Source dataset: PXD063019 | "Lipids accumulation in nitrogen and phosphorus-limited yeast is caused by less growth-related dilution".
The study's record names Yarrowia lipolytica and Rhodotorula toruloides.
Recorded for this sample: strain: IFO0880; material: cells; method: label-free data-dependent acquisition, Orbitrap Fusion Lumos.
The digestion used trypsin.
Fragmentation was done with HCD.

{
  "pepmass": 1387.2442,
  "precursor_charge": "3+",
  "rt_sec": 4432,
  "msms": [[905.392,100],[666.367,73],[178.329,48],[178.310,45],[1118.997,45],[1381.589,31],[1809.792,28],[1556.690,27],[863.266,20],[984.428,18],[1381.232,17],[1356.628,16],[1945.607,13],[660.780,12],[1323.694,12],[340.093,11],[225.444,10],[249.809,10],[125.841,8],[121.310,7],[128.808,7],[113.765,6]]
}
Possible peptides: {"[+42.0106]-SC[+125.0477]YNC[+125.0477]GQPGHIATAC[+125.0477]PTAGTPQC[+125.0477]YNC[+125.0477]GQPGHISR": "60%"}
Annotated peaks:
* 340.093 = b2-H2O
* 666.367 = y6
* 863.266 = b5
* 905.392 = y14++
* 984.428 = y16++
* 1118.997 = y19++
* 1381.232 = parent-H2O+++
* 1556.690 = y27++
* 1809.792 = y14